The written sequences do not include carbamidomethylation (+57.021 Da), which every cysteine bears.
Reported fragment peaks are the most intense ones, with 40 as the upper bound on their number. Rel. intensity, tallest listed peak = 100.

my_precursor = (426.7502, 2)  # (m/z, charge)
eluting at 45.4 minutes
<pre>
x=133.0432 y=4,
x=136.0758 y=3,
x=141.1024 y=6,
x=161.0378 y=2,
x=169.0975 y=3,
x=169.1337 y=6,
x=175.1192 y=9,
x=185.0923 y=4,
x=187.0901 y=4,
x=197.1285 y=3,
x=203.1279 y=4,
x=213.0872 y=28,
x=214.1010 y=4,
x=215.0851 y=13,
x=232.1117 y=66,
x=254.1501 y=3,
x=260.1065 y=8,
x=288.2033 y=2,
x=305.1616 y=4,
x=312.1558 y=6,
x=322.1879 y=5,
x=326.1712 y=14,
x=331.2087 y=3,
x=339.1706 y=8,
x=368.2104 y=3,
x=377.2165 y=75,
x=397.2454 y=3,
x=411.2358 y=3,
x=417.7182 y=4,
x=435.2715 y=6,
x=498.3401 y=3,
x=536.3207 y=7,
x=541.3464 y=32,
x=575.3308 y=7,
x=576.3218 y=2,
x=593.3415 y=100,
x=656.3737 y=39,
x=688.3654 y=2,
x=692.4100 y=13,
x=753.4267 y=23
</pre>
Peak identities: 175.12 -> y1 +R; 331.21 -> y3 +GV; 541.35 -> y5 +LP; 656.37 -> y6 +D; 753.43 -> y7 +P; 377.22 -> y7^2; 197.13 -> b2 +VP; 312.16 -> b3 +D; 411.24 -> y4-17; 368.21 -> y7-18^2; 169.13 -> a2; 254.15 -> int PGV; 326.17 -> int PDL
First choice: VPDLPGVR
Estimated confidence: confident
Modifications: none; Calculated monoisotopic mass: 851.4865 Da; Matched intensity: 41%; Backbone bonds with an ion: 5 of 7; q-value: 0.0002; Protein: Small ribosomal subunit protein uS12 (rpsL, Q3ZZM8); Protein positions: 101-108; Organism: Dehalococcoides mccartyi; Order not shown by the fragments: L4-P5, G6-V7
Apparently also in the isolation window: CVGTLFR (2+, m/z 426.72): 260.11 -> b2; 322.19 -> y2; 435.27 -> y3; 536.32 -> y4; 593.34 -> y5; 692.41 -> y6

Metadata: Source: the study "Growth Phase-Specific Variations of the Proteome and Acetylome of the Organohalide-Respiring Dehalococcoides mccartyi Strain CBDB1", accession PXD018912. The sample is from Dehalococcoides mccartyi CBDB1. Experimental condition: strain: CBDB1; material: cells; medium: carbonate-buffered synthetic medium with acetate, hydrogen and 1,2,3-trichlorobenzene. The protease here was trypsin.